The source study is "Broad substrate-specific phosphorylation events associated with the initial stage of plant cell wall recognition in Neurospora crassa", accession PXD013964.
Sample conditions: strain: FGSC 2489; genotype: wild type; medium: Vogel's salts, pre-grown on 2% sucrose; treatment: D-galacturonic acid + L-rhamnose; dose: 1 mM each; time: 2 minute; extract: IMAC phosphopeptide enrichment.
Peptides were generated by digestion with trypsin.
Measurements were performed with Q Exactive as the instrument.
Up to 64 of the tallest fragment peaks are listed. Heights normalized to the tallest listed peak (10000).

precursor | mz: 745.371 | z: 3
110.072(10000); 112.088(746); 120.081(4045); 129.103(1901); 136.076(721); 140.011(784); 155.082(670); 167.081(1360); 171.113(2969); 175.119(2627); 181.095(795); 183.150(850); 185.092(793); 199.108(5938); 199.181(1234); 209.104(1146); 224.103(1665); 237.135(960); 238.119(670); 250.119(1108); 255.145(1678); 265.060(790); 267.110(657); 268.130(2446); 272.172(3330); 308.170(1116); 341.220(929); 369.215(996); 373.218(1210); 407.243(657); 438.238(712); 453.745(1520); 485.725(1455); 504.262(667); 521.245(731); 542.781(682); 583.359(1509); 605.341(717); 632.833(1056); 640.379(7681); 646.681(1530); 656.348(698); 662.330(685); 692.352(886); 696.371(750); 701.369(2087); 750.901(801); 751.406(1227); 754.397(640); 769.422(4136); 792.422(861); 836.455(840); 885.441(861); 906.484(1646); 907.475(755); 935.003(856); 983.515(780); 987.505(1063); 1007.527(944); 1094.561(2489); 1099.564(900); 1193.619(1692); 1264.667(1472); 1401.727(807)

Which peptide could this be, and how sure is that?
TPS(ph)PTGIVHAVSTHEGPITPR
Reliability: probable

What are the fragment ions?
110.072 (imm H), 640.379 (y6), 199.108 (b2), 769.422 (y7), 272.172 (y2), 171.113 (a2), 175.119 (y1), 1094.561 (y10), 268.130 (b3-H3PO4), 701.369 (y13 2+), 1193.619 (y11), 255.145 (y2-NH3), 906.484 (y8), 453.745 (y8 2+), 583.359 (y5), 1264.667 (y12), 485.725 (b9 2+), 751.406 (y7-H2O), 373.218 (y3), 209.104 (int. HA), 308.170 (int. VHA), 632.833 (y12 2+), 369.215 (int. PTGI), 237.135 (int. VH), 1007.527 (y9), 935.003 (y18 2+), 1401.727 (y13), 750.901 (y14 2+), 181.095 (b2-H2O), 265.060 (int. PS(ph)), 112.088 (imm R-NH3), 521.245 (b10 2+), 605.341 (int. PTGIVH), 155.082 (int. GP), 504.262 (y9 2+), 267.110 (int. HE), 407.243 (int. GIVH)

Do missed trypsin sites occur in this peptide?
There are none.

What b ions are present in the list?
b2, b9 and b10.